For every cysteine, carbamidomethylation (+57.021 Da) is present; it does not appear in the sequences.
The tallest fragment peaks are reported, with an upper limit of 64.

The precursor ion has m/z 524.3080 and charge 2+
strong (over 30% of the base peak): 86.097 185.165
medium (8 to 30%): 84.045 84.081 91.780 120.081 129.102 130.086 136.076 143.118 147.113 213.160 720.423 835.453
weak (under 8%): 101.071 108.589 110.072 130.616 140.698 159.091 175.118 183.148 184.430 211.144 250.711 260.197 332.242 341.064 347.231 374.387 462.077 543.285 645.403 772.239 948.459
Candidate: LVDPLYSIK [99%]
PTMs: none
Molecular formula: C50H82N10O14
Theoretical neutral mass: 1046.6012 Da
Error: +0.2 ppm
Explained intensity: 66%
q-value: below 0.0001
Source protein: Glucosamine-6-phosphate deaminase 1 (Gnpda1, O88958)
Protein's organism: Mus musculus
Neutral mass: 1046.601 Da
Residues the ladder does not order: L1-V2, P4-Y6
Ions assigned: {"84.081": "imm K-NH3", "86.097": "imm L/I", "129.102": "y_1-H2O", "130.086": "y_1-NH3", "136.076": "imm Y", "147.113": "y_1", "183.148": "int. PL-CO", "185.165": "a_2", "211.144": "int. PL", "213.160": "b_2", "260.197": "y_2", "347.231": "y_3", "720.423": "y_6", "835.453": "y_7"}

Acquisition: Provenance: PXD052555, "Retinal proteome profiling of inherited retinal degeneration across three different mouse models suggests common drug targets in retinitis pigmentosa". The sample was prepared from Mus musculus. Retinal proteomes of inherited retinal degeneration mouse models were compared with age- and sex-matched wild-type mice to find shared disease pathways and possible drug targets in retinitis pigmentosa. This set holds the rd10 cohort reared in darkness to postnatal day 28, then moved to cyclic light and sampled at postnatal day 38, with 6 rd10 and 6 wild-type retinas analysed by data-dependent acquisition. The sample: material: retina; genotype: Pde6b rd10 homozygous; health: retinitis pigmentosa model; time: postnatal day 38; setting: dark rearing to postnatal day 28, then cyclic light rearing for 9 days; sex: male. Enzyme: trypsin. Spectra were recorded on Q Exactive using HCD fragmentation.